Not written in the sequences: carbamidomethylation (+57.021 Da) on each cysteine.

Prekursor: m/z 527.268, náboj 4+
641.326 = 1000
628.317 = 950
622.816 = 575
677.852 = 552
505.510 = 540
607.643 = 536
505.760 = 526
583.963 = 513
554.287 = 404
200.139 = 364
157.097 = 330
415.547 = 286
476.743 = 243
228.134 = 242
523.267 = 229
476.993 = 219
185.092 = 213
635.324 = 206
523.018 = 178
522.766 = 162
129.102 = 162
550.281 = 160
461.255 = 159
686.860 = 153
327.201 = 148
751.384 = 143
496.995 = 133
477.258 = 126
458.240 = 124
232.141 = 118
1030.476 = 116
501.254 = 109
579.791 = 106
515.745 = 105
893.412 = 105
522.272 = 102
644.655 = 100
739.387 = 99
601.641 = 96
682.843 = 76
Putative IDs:
- SPTATFEKHGEHLPRGEGR: firm, 99%
Modified residues: none; Formula: C90H140N30O29; Monoisotopic mass: 2105.0402 Da; Matched intensity: 66%; Cleavages seen: 12 of 18; From protein: Vasculin-like protein 1 (GPBP1L1, Q9HC44); Species: Homo sapiens; Observed mass: 2105.043 Da
Ions assigned: 232.141 y2, 461.255 y8^2, 554.287 y10^2, 622.816 y11^2, 415.547 y11^3, 686.860 y12^2, 458.240 y12^3, 751.384 y13^2, 501.254 y13^3, 550.281 y14^3, 583.963 y15^3, 607.643 y16^3, 641.326 y17^3, 505.510 y18^4, 185.092 b2, 644.655 b18^3, 677.852 y12-H2O^2, 157.097 a2, 522.766 precursor-H2O^4, 523.018 precursor-NH3^4, 505.760 y18^4+i, 523.267 precursor-NH3^4+i

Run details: In terms of species, the sample is from Homo sapiens. The digesting enzyme was trypsin. The method of fragmentation was HCD.